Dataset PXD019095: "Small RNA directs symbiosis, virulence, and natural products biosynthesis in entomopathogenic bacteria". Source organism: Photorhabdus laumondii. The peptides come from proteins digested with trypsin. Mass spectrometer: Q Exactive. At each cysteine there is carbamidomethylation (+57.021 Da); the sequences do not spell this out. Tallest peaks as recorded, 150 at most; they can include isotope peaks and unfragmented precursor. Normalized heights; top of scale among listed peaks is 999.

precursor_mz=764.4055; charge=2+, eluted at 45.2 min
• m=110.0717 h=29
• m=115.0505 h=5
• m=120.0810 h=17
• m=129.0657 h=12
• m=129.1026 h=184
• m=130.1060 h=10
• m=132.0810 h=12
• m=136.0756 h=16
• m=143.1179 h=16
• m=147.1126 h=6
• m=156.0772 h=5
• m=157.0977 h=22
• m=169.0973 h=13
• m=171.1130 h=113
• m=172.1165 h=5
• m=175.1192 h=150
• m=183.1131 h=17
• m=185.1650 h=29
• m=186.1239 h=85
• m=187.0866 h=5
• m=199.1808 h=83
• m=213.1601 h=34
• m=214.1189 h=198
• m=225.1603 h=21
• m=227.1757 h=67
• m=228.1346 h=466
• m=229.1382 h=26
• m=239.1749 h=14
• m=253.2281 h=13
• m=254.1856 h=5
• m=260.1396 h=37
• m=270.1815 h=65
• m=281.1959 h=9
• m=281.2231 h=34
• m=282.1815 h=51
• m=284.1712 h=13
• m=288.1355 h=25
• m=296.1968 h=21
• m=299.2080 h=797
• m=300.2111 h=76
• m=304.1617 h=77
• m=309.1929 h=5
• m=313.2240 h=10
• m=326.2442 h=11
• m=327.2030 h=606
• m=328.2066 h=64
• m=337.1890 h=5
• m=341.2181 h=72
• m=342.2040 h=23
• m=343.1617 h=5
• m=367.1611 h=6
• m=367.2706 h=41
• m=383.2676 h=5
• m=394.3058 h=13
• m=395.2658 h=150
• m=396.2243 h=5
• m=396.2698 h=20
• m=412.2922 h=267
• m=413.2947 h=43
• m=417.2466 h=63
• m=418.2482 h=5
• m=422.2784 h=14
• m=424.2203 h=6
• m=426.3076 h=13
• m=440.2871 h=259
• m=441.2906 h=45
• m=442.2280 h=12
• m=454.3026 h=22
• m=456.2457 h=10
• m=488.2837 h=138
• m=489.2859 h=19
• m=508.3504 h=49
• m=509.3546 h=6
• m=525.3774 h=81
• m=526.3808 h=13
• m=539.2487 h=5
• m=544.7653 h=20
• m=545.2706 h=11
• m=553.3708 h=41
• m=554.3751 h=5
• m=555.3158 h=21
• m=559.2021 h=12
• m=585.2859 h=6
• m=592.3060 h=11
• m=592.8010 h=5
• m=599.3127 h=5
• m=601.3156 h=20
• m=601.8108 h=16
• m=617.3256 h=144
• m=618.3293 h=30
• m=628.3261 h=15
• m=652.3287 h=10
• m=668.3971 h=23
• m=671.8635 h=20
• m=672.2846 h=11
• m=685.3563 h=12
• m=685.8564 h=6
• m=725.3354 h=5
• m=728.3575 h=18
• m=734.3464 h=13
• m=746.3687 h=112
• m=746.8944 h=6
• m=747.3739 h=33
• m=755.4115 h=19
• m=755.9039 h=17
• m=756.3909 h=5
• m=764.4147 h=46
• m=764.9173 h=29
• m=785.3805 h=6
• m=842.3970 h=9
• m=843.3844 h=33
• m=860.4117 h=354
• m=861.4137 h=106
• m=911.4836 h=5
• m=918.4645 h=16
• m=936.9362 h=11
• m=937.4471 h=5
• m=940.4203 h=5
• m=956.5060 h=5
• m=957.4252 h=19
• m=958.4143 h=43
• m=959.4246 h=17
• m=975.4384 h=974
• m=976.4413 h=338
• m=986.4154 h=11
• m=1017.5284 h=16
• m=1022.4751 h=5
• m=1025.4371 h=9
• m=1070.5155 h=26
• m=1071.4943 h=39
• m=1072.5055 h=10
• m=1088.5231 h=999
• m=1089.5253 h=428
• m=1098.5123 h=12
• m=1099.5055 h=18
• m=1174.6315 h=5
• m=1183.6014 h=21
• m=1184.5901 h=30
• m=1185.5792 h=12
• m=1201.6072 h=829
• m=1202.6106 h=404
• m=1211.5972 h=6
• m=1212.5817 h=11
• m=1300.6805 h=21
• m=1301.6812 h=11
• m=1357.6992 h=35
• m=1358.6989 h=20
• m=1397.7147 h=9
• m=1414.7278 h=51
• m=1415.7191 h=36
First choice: LGGVLLDNEEALER
Est. probability: 0.99
Monoisotopic mass: 1526.7940 Da | Error: +1.6 ppm | Bond coverage: 13 of 13 | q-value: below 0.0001 | Protein: Acetylglutamate kinase (argB, Q7MYD7) | Position in protein: 8-21 | Protein's organism: Photorhabdus laumondii | Order not fixed by the main ion series: none
Annotation: 175.1192 y1+, 304.1617 y2+, 417.2466 y3+, 488.2837 y4+, 617.3256 y5+, 746.3687 y6+, 860.4117 y7+, 975.4384 y8+, 1088.5231 y9+, 544.7653 y9++, 1201.6072 y10+, 1300.6805 y11+, 1357.6992 y12+, 1414.7278 y13+, 171.1130 b2+, 228.1346 b3+, 327.2030 b4+, 440.2871 b5+, 553.3708 b6+, 668.3971 b7+, 911.4836 b9+, 599.3127 y5-H2O+, 728.3575 y6-H2O+, 842.3970 y7-H2O+, 843.3844 y7-NH3+, 957.4252 y8-H2O+, 958.4143 y8-NH3+, 1070.5155 y9-H2O+, 1071.4943 y9-NH3+, 1183.6014 y10-H2O+, 1184.5901 y10-NH3+, 592.3060 y10-H2O++, 309.1929 b4-H2O+, 422.2784 b5-H2O+, 143.1179 a2+, 299.2080 a4+, 412.2922 a5+, 525.3774 a6+, 764.4147 parent++, 115.0505 internal GG, 129.1026 internal GV-CO, 157.0977 internal GV, 185.1650 internal VL-CO, 199.1808 internal LL-CO, 213.1601 internal VL, 214.1189 internal GGV, 227.1757 internal LL, 270.1815 internal GVL, 326.2442 internal VLL, 342.2040 internal LLD, 343.1617 internal LDN, 383.2676 internal GVLL, 456.2457 internal LLDN, 130.1060 internal GV-CO M+1, 172.1165 b2+ M+1, 229.1382 b3+ M+1, 300.2111 a4+ M+1, 328.2066 b4+ M+1, 413.2947 a5+ M+1, 418.2482 y3+ M+1, 441.2906 b5+ M+1, 489.2859 y4+ M+1, 526.3808 a6+ M+1, 545.2706 y9++ M+1, 554.3751 b6+ M+1, 592.8010 y10-H2O++ M+1, 618.3293 y5+ M+1, 747.3739 y6+ M+1, 764.9173 parent++ M+1, 861.4137 y7+ M+1, 959.4246 y8-NH3+ M+1, 976.4413 y8+ M+1, 1072.5055 y9-NH3+ M+1, 1089.5253 y9+ M+1, 1185.5792 y10-NH3+ M+1, 1202.6106 y10+ M+1, 1301.6812 y11+ M+1, 1358.6989 y12+ M+1, 1415.7191 y13+ M+1